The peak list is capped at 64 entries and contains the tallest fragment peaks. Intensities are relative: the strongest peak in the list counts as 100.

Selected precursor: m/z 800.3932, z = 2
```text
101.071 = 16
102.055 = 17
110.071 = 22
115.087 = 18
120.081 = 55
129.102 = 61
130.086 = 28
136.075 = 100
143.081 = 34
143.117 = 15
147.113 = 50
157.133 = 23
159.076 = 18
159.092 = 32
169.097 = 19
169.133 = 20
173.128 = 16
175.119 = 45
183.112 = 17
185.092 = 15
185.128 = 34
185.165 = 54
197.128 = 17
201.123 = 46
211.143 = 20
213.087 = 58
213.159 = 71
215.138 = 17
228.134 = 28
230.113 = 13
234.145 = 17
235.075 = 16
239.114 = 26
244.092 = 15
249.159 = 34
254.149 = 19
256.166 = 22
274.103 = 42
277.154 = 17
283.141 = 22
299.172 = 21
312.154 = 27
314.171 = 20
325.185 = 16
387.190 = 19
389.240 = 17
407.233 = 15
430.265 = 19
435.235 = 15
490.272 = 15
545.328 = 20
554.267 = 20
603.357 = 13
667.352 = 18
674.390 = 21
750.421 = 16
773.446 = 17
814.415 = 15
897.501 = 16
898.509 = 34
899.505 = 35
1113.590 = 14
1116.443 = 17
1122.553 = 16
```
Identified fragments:
mz,ion
101.071,imm. Q
102.055,imm. E
115.087,a_2+
120.081,imm. F
129.102,y_1-H2O+
130.086,y_1-NH3+
143.081,b_2+
147.113,y_1+
256.166,b_3+
325.185,b_4-H2O+
407.233,y_3+
490.272,y_4-CH4SO+
554.267,y_4+
667.352,y_5+
750.421,y_6-CH4SO+
814.415,y_6+
1122.553,y_9-CH4SO+
Putative peptide: AALSADEQFLM[Oxidation]M[Oxidation]LK, almost certain, 99%
Elemental formula: C69H114N16O23S2; Theoretical neutral mass: 1598.7684 Da; Error: +2.1 ppm; Bond coverage: 7 of 13; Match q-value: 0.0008; Neutral mass: 1598.772 Da; Order taken from the database: S4-Q8, M12-L13

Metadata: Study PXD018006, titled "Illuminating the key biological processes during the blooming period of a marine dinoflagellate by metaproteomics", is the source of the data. The specimen is from Prorocentrum donghaiense. Experimental condition: material: cells (field phytoplankton); setting: coastal sea, dinoflagellate bloom area; extract: tryptic peptides, high-pH reversed-phase fraction. Protease: trypsin. The fragmentation method was HCD, and the measurements were made on Q Exactive HF.